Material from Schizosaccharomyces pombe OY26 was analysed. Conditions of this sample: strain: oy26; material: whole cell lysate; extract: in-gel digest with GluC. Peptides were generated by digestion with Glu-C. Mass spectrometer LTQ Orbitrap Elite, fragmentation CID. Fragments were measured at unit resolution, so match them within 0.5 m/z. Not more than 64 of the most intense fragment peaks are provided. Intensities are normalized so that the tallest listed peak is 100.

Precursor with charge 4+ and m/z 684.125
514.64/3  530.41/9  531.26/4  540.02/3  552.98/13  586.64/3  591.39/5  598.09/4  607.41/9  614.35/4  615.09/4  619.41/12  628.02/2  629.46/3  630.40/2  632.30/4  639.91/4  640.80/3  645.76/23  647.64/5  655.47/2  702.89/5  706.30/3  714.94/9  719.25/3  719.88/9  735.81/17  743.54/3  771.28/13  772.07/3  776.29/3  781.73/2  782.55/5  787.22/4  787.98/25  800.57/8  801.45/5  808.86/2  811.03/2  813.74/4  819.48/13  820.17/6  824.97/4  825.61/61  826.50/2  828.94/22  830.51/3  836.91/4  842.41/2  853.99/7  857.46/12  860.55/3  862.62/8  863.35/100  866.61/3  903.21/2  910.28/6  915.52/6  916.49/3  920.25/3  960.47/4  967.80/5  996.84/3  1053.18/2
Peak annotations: 530.41 [y4], 629.46 [y5], 743.54 [y6], 800.57 [y7], 915.52 [y8], 771.28 [b15^2], 828.94 [b16^2], 552.98 [b16^3], 645.76 [b18^3], 735.81 [b21^3], 825.61 [b23^3], 607.41 [b12^2 or b17^3], 819.48 [b16-18^2 or b23-18^3], 531.26 [y4 isotope], 801.45 [y7 isotope], 916.49 [y8 isotope]
Sequence: LTNKTKADVKGGTLIDYDGNVRLLE
Certainty: 90%
Modifications: none; Theoretical neutral mass: 2732.4709 Da; Explained intensity: 40%; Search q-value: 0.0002; Source protein: Probable UTP--glucose-1-phosphate uridylyltransferase (fyu1, P78811); Residues: 277-301; Precursor neutral mass: 2732.471 Da; Stretches of unproven order: L1-I15, R22-L23, L24-E25